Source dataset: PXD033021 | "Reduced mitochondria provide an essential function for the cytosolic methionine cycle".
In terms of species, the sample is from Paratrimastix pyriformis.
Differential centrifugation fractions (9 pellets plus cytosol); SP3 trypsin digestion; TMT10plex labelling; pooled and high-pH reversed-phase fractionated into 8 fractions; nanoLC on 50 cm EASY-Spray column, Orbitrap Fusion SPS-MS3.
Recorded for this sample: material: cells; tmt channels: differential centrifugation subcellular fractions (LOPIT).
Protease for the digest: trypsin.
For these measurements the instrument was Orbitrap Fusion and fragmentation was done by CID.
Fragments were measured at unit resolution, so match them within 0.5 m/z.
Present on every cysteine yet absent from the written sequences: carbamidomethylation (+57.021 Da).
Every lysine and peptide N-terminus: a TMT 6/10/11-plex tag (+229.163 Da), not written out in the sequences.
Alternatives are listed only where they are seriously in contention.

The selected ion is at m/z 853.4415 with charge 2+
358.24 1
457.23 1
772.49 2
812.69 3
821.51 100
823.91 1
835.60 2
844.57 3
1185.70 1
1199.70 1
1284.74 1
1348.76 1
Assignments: b1 +Q at 358.24, b5 at 772.49, b9 at 1199.70, parent-H2O²⁺ at 844.57
Possible identities:
#1 QVGEEVSQLGAGM[Oxidation]R 90%
Chemical formula: C67[13C]4H121N20[15N]O25S | Explained intensity: 6% | Cleavages seen: 3 of 13 | Source protein: Long chain acyl-CoA synthetase 7 (PAPYR_3530, A0ABQ8UMS4) | Protein's organism: Paratrimastix pyriformis